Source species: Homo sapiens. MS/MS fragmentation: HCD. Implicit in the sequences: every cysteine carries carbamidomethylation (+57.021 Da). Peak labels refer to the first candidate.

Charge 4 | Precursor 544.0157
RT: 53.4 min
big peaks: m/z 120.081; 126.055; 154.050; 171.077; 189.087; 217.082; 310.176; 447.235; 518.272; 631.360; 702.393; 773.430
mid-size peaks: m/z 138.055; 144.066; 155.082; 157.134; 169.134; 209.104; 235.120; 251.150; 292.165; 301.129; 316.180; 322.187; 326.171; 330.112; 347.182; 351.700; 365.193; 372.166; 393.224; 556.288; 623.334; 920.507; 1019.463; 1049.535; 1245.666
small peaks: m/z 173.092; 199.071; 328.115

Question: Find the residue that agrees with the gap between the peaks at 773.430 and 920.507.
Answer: Gap 147.077: phenylalanine (F), residue mass 147.068.

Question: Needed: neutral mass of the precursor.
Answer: The neutral mass is 2172.034 Da, from (m/z − 1.00728) × 4.

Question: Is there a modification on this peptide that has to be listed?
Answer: Modified: yes (oxidation on M5).

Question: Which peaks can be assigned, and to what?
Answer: {"310.176": "y2", "447.235": "y3", "518.272": "y4", "631.360": "y5", "316.180": "y5²⁺", "702.393": "y6", "351.700": "y6²⁺", "773.430": "y7", "920.507": "y8", "1049.535": "y9", "1245.666": "y11", "623.334": "y11²⁺", "217.082": "b2", "292.165": "y2-H2O", "199.071": "b2-H2O", "328.115": "b3-H2O", "189.087": "a2", "209.104": "int(AH)", "235.120": "int(HP)", "251.150": "int(LH)", "301.129": "int(HY)", "322.187": "int(LAH)", "326.171": "int(PVE)", "365.193": "int(NLH)", "372.166": "int(AHY)", "393.224": "int(ALAH)", "120.081": "imm F"}

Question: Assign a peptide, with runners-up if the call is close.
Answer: SEEAM(ox)NLHPVEFAALAHYK
Confidence in the match: confident

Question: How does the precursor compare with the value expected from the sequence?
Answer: m/z (calc) = 544.0150; error = +1.2 ppm.

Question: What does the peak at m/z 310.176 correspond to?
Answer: m/z 310.176 = y2; the last 2 residues (YK), charge 1+.

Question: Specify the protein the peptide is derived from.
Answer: Protein adenylyltransferase FICD (FICD, Q9BVA6), residues 340 to 358.